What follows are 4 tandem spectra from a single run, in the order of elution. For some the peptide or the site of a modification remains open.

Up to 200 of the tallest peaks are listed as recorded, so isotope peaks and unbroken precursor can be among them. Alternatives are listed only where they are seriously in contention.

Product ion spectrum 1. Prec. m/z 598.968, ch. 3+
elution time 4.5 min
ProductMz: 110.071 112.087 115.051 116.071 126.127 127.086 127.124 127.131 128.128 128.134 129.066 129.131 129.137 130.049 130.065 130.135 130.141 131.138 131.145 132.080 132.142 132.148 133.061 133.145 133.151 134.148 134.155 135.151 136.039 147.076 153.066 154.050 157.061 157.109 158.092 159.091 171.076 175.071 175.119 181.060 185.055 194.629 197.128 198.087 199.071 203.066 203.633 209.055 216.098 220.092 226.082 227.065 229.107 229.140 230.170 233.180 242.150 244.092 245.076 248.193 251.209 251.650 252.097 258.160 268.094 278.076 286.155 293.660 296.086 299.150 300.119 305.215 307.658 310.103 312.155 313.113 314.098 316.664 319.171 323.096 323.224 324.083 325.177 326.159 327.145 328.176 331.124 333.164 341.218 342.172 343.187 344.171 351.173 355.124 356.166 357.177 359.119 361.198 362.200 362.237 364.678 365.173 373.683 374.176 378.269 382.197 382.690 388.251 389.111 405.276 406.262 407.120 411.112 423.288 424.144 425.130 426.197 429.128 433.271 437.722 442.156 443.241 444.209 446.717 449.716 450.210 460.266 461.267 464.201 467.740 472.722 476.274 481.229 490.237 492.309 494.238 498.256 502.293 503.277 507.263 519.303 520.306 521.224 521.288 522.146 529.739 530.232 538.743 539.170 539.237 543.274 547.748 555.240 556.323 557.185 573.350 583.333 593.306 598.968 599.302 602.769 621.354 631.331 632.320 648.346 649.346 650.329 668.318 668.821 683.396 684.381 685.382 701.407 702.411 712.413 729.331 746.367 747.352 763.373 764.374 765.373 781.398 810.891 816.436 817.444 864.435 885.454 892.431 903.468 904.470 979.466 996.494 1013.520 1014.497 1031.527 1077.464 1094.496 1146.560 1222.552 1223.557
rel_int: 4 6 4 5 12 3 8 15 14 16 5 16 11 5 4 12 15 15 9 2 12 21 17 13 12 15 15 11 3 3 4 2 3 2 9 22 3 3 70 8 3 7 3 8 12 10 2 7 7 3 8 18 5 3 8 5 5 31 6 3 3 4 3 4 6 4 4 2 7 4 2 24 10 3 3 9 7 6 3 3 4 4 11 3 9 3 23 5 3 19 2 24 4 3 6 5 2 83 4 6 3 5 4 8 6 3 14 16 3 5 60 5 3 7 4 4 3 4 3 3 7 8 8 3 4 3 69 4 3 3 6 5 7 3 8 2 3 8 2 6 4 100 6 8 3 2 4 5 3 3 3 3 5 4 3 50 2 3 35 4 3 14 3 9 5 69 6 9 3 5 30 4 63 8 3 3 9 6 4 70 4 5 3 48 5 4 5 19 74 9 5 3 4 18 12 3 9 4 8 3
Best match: [TMTpro]-TNEDQSDQLVWR
P(correct): 99%
Assigned peaks: 175.119 = y1; 361.198 = y2; 460.266 = y3; 573.350 = y4; 701.407 = y5; 816.436 = y6; 903.468 = y7; 1031.527 = y8; 1146.560 = y9; 406.262 = b1; 520.306 = b2; 649.346 = b3; 764.374 = b4; 892.431 = b5; 979.466 = b6; 1094.496 = b7; 1222.552 = b8; 157.109 = y1-H2O; 158.092 = y1-NH3; 343.187 = y2-H2O; 344.171 = y2-NH3; 443.241 = y3-NH3; 556.323 = y4-NH3; 684.381 = y5-NH3; 885.454 = y7-H2O; 1013.520 = y8-H2O; 1014.497 = y8-NH3; 507.263 = y8-H2O++; 502.293 = b2-H2O; 503.277 = b2-NH3; 631.331 = b3-H2O; 632.320 = b3-NH3; 746.367 = b4-H2O; 747.352 = b4-NH3; 1077.464 = b7-NH3; 378.269 = a1; 492.309 = a2; 621.354 = a3; 864.435 = a5; 598.968 = parent+++; 175.071 = internal SD-CO; 185.055 = internal SD-H2O; 198.087 = internal QS-H2O; 203.066 = internal SD; 216.098 = internal QS; 226.082 = internal NE-H2O; 227.065 = internal ED-H2O; 242.150 = internal QL; 244.092 = internal NE; 245.076 = internal ED; 258.160 = internal VW-CO; 286.155 = internal VW; 313.113 = internal DQS-H2O; 331.124 = internal DQS; 341.218 = internal QLV; 357.177 = internal DQL; 359.119 = internal NED; 444.209 = internal SDQL; 112.087 = Imm-R-NH3; 159.091 = Imm-W; 305.215 = cleaved tag; 126.127 = reporter ion; 127.124 = reporter ion; 127.131 = reporter ion; 128.128 = reporter ion; 128.134 = reporter ion; 129.131 = reporter ion; 129.137 = reporter ion; 130.135 = reporter ion; 130.141 = reporter ion; 131.138 = reporter ion; 131.145 = reporter ion; 132.142 = reporter ion; 132.148 = reporter ion; 133.145 = reporter ion; 133.151 = reporter ion; 134.148 = reporter ion; 134.155 = reporter ion; 135.151 = reporter ion; 362.200 = y2 13C; 461.267 = y3 13C; 599.302 = parent+++ 13C; 685.382 = y5-NH3 13C; 702.411 = y5 13C; 765.373 = b4 13C; 817.444 = y6 13C; 904.470 = y7 13C; 1223.557 = b8 13C

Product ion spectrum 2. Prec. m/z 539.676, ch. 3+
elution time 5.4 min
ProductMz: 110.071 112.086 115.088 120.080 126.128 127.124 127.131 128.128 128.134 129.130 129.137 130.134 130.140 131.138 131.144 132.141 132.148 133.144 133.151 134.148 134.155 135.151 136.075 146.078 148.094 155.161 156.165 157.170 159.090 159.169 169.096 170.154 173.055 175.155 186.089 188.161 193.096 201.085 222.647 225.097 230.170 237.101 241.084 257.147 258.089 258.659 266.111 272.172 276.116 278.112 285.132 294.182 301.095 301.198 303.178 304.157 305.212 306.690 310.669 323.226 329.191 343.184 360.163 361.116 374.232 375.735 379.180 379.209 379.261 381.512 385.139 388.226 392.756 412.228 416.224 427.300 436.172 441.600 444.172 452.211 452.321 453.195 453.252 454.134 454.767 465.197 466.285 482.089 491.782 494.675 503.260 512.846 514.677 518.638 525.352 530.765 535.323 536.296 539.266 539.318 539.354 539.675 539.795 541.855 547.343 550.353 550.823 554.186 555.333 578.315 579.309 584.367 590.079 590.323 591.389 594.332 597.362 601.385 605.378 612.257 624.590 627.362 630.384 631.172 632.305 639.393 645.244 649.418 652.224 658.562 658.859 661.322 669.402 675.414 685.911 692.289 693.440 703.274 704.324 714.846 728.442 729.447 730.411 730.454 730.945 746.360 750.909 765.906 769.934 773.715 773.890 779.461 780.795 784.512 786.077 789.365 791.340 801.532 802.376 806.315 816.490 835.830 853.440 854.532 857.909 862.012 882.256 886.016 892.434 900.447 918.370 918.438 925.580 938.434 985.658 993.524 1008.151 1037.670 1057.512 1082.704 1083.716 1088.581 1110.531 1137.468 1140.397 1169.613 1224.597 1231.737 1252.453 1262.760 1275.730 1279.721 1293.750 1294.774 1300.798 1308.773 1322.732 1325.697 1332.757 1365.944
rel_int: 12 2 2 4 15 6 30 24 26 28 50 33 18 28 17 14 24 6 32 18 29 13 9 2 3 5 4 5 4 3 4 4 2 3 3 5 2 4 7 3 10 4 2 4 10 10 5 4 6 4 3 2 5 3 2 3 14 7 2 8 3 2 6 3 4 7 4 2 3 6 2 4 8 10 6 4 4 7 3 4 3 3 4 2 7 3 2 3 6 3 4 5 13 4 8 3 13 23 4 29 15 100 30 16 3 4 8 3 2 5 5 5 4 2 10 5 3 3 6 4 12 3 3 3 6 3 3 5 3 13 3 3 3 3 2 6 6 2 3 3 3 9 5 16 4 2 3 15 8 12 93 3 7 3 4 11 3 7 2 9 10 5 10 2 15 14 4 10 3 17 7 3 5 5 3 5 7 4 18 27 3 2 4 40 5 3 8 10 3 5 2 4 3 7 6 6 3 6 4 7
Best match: [TMTpro]-MVPALPPK[TMTpro]R
P(correct): 80%
Assigned peaks: 801.532 = y4; 985.658 = y6; 1082.704 = y7; 541.855 = y7++; 591.389 = y8++; 535.323 = b2; 816.490 = b5; 392.756 = y4-NH3++; 539.675 = parent+++; 112.086 = Imm-R-NH3; 305.212 = cleaved tag; 126.128 = reporter ion; 127.124 = reporter ion; 127.131 = reporter ion; 128.128 = reporter ion; 128.134 = reporter ion; 129.130 = reporter ion; 129.137 = reporter ion; 130.134 = reporter ion; 130.140 = reporter ion; 131.138 = reporter ion; 131.144 = reporter ion; 132.141 = reporter ion; 132.148 = reporter ion; 133.144 = reporter ion; 133.151 = reporter ion; 134.148 = reporter ion; 134.155 = reporter ion; 135.151 = reporter ion; 1083.716 = y7 13C

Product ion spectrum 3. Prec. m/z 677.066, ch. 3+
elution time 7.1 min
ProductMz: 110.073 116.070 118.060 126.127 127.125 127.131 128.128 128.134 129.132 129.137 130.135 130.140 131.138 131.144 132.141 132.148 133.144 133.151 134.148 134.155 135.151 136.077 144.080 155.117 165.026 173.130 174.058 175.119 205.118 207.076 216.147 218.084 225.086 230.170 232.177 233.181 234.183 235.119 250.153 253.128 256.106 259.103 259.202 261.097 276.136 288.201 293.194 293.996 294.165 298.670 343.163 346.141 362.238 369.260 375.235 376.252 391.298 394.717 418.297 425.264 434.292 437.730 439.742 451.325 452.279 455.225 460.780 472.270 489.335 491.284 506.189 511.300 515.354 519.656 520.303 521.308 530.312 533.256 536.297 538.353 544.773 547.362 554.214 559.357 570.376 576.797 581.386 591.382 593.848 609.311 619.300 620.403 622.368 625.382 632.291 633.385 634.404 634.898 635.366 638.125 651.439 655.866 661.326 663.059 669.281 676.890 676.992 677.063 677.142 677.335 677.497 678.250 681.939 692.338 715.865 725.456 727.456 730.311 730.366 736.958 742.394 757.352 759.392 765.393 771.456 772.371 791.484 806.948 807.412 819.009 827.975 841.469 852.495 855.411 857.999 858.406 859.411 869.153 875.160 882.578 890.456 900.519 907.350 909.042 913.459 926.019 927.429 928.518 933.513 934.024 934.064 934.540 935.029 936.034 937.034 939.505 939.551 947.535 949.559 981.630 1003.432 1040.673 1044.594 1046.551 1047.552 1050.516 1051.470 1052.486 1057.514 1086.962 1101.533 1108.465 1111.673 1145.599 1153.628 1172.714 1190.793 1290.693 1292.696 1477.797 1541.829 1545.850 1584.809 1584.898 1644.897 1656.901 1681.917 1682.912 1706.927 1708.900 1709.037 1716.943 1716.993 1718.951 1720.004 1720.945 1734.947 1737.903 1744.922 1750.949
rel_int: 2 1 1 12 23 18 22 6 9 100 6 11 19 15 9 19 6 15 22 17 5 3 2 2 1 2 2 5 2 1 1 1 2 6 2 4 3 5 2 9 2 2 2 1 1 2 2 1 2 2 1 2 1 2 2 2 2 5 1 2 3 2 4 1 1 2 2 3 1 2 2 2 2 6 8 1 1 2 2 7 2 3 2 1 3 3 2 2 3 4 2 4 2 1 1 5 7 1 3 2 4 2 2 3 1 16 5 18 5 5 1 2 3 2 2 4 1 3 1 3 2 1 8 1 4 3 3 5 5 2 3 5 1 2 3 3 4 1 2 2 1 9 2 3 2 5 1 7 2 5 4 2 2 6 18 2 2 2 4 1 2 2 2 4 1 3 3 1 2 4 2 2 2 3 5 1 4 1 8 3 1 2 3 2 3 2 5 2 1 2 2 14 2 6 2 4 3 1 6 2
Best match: [TMTpro]-K[TMTpro]FVGVQLC[Carbamidomethyl]NSLR
P(correct): 90%
Assigned peaks: 175.119 = y1; 288.201 = y2; 375.235 = y3; 890.456 = y7; 1046.551 = y9; 1145.599 = y10; 1292.696 = y11; 369.260 = b1++; 1040.673 = b4; 570.376 = b5++; 634.404 = b6++; 827.975 = b9++; 632.291 = y5-NH3; 681.939 = b7-H2O++; 677.063 = parent+++; 126.127 = reporter ion; 127.125 = reporter ion; 127.131 = reporter ion; 128.128 = reporter ion; 128.134 = reporter ion; 129.132 = reporter ion; 129.137 = reporter ion; 130.135 = reporter ion; 130.140 = reporter ion; 131.138 = reporter ion; 131.144 = reporter ion; 132.141 = reporter ion; 132.148 = reporter ion; 133.144 = reporter ion; 133.151 = reporter ion; 134.148 = reporter ion; 134.155 = reporter ion; 135.151 = reporter ion; 1047.552 = y9 13C

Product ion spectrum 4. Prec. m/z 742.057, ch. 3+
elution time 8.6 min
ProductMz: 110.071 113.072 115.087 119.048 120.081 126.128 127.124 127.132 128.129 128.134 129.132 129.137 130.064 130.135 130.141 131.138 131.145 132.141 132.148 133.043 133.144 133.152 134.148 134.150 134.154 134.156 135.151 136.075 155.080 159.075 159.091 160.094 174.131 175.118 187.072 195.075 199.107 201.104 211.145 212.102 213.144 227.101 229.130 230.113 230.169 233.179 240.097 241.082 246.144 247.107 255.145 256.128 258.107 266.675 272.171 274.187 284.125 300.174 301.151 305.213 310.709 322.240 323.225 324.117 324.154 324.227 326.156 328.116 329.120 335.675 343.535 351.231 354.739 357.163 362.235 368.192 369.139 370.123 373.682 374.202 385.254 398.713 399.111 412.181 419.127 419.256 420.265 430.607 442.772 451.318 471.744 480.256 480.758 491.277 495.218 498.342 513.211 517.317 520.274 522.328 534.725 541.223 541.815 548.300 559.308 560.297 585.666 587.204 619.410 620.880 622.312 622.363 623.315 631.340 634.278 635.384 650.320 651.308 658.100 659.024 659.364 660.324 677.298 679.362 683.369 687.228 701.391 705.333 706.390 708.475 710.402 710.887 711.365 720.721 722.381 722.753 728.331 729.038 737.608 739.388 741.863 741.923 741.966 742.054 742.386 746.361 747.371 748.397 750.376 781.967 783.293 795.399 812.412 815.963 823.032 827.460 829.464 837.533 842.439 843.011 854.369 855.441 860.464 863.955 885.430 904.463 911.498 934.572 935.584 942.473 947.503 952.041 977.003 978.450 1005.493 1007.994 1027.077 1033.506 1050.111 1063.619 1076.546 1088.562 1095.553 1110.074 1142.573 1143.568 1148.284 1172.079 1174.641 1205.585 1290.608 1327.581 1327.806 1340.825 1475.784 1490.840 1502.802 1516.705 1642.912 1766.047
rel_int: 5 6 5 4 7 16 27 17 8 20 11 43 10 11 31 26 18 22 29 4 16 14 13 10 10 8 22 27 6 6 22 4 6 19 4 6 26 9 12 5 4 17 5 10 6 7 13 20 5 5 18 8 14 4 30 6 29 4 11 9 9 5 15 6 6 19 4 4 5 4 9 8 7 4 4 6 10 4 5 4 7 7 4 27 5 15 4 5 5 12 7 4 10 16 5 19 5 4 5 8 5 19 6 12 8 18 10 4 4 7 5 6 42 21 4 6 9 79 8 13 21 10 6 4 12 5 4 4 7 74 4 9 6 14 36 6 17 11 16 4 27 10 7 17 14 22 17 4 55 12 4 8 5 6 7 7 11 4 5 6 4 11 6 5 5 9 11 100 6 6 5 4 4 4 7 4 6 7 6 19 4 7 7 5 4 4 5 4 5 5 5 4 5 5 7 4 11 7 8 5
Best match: [TMTpro]-GEC[Carbamidomethyl]VPGEQEPEPILIPR
P(correct): 99%
Assigned peaks: 175.118 = y1; 272.171 = y2; 385.254 = y3; 498.342 = y4; 708.475 = y6; 354.739 = y6++; 837.533 = y7; 419.256 = y7++; 934.572 = y8; 1063.619 = y9; 362.235 = b1; 491.277 = b2; 651.308 = b3; 750.376 = b4; 904.463 = b6; 1033.506 = b7; 1290.608 = b9; 1516.705 = b11; 255.145 = y2-NH3; 1174.641 = y10-NH3; 623.315 = a3; 722.381 = a4; 1005.493 = a7; 742.054 = parent+++; 284.125 = internal PGE; 324.154 = internal PEP; 324.227 = internal PIL; 412.181 = internal PGEQ; 541.223 = internal PGEQE; 133.043 = Imm-C(cam); 305.213 = cleaved tag; 126.128 = reporter ion; 127.124 = reporter ion; 127.132 = reporter ion; 128.129 = reporter ion; 128.134 = reporter ion; 129.132 = reporter ion; 129.137 = reporter ion; 130.135 = reporter ion; 130.141 = reporter ion; 131.138 = reporter ion; 131.145 = reporter ion; 132.141 = reporter ion; 132.148 = reporter ion; 133.144 = reporter ion; 133.152 = reporter ion; 134.148 = reporter ion; 134.150 = reporter ion; 134.154 = reporter ion; 134.156 = reporter ion; 135.151 = reporter ion; 742.386 = parent+++ 13C

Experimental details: The sample material stems from Homo sapiens. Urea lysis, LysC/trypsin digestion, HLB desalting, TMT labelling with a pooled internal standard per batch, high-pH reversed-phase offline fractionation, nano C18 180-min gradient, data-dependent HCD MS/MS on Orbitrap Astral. Conditions of this sample: run type: fraction series; material: spinal cord tissue; extract: high-pH reversed-phase peptide fraction; fraction: 43. Cleaved with trypsin. The measurements used Orbitrap Astral as the mass spectrometer and HCD for fragmentation.